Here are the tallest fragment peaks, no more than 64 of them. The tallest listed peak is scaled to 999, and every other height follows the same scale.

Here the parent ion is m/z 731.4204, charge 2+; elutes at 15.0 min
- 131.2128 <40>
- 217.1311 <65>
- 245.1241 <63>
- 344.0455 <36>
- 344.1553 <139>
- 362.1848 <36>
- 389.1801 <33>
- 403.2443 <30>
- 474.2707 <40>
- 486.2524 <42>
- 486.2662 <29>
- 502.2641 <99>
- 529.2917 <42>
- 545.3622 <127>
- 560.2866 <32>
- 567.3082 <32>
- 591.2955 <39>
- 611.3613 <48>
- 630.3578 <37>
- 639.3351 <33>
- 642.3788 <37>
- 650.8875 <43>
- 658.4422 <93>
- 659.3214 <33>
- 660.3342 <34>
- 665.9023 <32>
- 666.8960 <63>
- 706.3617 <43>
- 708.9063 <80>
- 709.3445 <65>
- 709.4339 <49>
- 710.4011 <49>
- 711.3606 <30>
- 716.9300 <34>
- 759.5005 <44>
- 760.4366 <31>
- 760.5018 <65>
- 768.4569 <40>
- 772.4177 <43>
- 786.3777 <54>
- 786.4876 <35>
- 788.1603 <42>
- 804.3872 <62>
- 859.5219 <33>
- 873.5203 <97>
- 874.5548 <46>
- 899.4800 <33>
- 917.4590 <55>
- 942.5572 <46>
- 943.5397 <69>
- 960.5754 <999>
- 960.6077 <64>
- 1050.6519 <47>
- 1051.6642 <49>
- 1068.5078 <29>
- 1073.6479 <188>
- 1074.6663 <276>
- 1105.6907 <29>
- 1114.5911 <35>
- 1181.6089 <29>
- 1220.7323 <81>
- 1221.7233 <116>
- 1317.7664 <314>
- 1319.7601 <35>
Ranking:
#1 [+57.0215]-SPFISNTIITALK (0.90)
Modified residues: carbamidomethylation on the N-terminus | Molecular formula: C67H112N16O20 | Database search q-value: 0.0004 | From protein: 3 beta-hydroxysteroid dehydrogenase/Delta 5-->4-isomerase type 6 (Hsd3b6, O35469) | Order taken from the database: S5-N6, I9-K13
Peak annotations:
- 545.3622: y5
- 658.4422: y6
- 759.5005: y7
- 960.5754: y9
- 1073.6479: y10
- 1220.7323: y11
- 1317.7664: y12
- 389.1801: b3
- 502.2641: b4
- 804.3872: b7
- 917.4590: b8
- 942.5572: y9-18
- 943.5397: y9-17
- 650.8875: y12-17^2+
- 786.3777: b7-18
- 899.4800: b8-18
- 1114.5911: b10-17
- 474.2707: a4
- 660.3342: int. PFISNT

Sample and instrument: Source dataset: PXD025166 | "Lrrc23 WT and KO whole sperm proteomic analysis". Organism of origin: Mus musculus. Recorded for this sample: material: sperm; genotype: wild type; extract: urea lysate, trypsin digest. Protease used: trypsin. For these measurements the instrument was timsTOF Pro.